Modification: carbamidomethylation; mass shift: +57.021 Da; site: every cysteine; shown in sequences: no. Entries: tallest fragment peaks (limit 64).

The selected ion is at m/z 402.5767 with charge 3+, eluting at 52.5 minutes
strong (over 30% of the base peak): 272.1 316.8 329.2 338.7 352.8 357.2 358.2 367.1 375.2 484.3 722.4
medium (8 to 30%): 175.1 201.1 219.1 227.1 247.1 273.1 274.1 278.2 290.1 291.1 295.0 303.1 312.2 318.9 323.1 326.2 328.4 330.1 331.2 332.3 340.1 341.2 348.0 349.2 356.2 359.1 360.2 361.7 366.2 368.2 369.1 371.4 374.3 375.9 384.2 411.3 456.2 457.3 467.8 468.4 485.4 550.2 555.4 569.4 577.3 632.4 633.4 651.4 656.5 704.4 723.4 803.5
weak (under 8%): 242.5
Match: RFVFTAVLPR
Confidence: 99%
Molecular formula: C58H92N16O12 | Precursor mass error: +0.2 ppm | Protein's organism: Trypanosoma cruzi | Stretches of unproven order: R1-V3
Ions assigned:
mz,ion
175.1,y1
242.5,y4++
272.1,y2
278.2,y5++
326.2,b5++
329.2,y6++
352.8,b6-H2O++
361.7,b6++
375.2,a3
411.3,b7++
467.8,b8++
484.3,y4
485.4,y4 M+1
555.4,y5
651.4,b5
656.5,y6
704.4,b6-H2O
722.4,b6
723.4,b6 M+1
803.5,y7

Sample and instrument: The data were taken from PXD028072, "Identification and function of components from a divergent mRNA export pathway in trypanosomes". Organism of origin: Trypanosoma cruzi Dm28c. Proteins were digested with trypsin. The peptides were measured on LTQ Orbitrap XL ETD. Low-resolution MS/MS; allow 0.5 m/z on fragment masses.